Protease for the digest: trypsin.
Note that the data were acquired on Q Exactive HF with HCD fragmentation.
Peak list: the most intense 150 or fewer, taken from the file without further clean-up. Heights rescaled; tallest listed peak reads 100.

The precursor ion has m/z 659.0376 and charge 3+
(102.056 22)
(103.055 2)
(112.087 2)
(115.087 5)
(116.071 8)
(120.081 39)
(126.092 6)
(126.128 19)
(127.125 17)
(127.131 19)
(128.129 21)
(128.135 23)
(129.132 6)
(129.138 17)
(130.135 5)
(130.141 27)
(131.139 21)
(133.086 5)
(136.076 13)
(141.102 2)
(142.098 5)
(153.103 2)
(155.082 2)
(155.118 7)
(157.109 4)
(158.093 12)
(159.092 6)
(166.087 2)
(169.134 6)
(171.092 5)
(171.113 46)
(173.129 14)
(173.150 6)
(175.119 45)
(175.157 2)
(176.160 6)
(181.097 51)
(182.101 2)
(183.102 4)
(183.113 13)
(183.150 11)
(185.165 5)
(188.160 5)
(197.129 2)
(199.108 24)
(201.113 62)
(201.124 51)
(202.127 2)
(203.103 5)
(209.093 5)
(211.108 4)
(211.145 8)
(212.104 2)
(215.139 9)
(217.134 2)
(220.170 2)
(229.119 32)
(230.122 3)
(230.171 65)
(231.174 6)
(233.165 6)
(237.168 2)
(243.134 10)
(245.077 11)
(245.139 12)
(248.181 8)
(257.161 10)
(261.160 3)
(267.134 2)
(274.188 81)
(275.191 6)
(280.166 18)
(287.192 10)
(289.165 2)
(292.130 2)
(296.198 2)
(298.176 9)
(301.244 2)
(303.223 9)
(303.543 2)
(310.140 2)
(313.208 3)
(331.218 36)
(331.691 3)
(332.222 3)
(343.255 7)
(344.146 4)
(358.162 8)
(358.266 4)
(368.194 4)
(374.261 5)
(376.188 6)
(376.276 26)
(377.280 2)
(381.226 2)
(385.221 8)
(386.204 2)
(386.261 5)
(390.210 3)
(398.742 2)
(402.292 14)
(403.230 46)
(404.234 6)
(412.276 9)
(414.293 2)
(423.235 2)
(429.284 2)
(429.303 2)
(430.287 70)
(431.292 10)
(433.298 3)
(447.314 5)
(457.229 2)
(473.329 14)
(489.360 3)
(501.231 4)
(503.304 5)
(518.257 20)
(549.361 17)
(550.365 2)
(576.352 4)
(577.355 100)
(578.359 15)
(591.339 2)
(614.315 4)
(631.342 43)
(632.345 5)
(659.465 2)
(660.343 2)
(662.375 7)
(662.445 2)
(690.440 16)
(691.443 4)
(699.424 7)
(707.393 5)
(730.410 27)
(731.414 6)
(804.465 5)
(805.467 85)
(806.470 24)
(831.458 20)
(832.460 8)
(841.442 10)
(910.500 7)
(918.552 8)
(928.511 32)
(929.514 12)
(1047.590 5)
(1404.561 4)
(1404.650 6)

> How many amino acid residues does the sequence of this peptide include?
Residue count: 15.

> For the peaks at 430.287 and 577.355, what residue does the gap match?
Observed 147.068, residue mass 147.068, matched to phenylalanine (F).

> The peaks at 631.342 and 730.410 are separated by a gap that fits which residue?
The spacing of 99.068 matches valine (V), whose residue mass is 99.068.

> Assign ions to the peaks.
175.12  y1
274.19  y2
403.23  y3
518.26  y4
631.34  y5
730.41  y6
831.46  y7
928.51  y8
331.22  b1
430.29  b2
577.36  b3
690.44  b4
805.47  b5
918.55  b6
1047.59  b7
157.11  y1-H2O
158.09  y1-NH3
257.16  y2-NH3
385.22  y3-H2O
386.20  y3-NH3
501.23  y4-NH3
614.32  y5-NH3
910.50  y8-H2O
412.28  b2-H2O
303.22  a1
402.29  a2
549.36  a3
662.45  a4
171.11  internal-PT-CO
173.13  internal-TV-CO
181.10  internal-PT-H2O
183.11  internal-TV-H2O
199.11  internal-PT
201.12  internal-TV
215.14  internal-LE-CO
229.12  internal-ID
233.17  internal-FI-CO
243.13  internal-LE
245.08  internal-DE
261.16  internal-FI
280.17  internal-PTV-H2O
298.18  internal-PTV
344.15  internal-DEV
358.16  internal-DLE
376.19  internal-FID
457.23  internal-VIDE
102.06  imm(E)
112.09  imm(R-NH3)
120.08  imm(F)
230.17  cleaved tag
126.13  tag reporter
127.13  tag reporter
127.13  tag reporter
128.13  tag reporter
128.14  tag reporter
129.13  tag reporter
129.14  tag reporter
130.14  tag reporter
130.14  tag reporter
131.14  tag reporter
182.10  internal-PT-H2O 13C
202.13  internal-TV 13C
230.12  internal-ID 13C
231.17  cleaved tag 13C
275.19  y2 13C
332.22  b1 13C
404.23  y3 13C
431.29  b2 13C
550.37  a3 13C
578.36  b3 13C
632.35  y5 13C
691.44  b4 13C
731.41  y6 13C
806.47  b5 13C
832.46  y7 13C
929.51  y8 13C

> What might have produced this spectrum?
  (tmt)-TVFIDLEPTVIDEVR (confidence 0.99)

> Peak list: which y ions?
y1, y2, y3, y4, y5, y6, y7 and y8.